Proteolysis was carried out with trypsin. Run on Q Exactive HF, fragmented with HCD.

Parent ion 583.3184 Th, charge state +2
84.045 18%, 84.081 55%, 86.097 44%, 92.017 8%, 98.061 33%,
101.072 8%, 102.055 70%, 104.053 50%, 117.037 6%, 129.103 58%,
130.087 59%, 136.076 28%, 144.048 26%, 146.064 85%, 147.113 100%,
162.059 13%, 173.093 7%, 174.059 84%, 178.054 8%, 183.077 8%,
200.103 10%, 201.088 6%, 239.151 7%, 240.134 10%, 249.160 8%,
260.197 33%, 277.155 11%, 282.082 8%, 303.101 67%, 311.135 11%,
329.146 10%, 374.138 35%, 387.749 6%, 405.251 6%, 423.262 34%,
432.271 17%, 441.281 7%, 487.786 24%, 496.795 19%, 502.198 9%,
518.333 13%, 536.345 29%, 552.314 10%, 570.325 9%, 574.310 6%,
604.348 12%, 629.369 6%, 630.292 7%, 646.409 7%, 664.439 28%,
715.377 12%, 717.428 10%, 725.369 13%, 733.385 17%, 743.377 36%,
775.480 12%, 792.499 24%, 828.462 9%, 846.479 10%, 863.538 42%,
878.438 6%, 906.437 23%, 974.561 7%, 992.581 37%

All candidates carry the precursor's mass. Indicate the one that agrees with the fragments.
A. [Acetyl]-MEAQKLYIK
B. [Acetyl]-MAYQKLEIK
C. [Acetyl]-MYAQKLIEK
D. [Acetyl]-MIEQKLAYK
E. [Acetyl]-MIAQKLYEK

A
Matched b and y ion counts: 17 for A, 6 for B, 4 for C, 4 for D and 4 for E.

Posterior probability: 99%
Ion assignments: Imm-E-H2O at 84.045; Imm-K-NH3 at 84.081; Imm-L/I at 86.097; Imm-Q at 101.072; Imm-E at 102.055; Imm-M at 104.053; y1-H2O at 129.103; y1-NH3 at 130.087; Imm-Y at 136.076; a1 at 146.064; y1 at 147.113; EA-CO internal at 173.093; b1 at 174.059; EA-H2O internal at 183.077; AQ internal at 200.103; EA internal at 201.088; LY-CO internal at 249.160; y2 at 260.197; LY internal at 277.155; b2 at 303.101; EAQ-H2O internal at 311.135; EAQ internal at 329.146; b3 at 374.138; y3-H2O at 405.251; y3 at 423.262; y7++ at 432.271; AQKL internal at 441.281; y8-H2O++ at 487.786; y8++ at 496.795; b4 at 502.198; y4-H2O at 518.333; y4 at 536.345; precursor-H2O++ at 574.310; b5 at 630.292; y5 at 664.439; a6 at 715.377; b6-H2O at 725.369; b6 at 743.377; y6 at 792.499; y7 at 863.538; b7 at 906.437; y8-H2O at 974.561; y8 at 992.581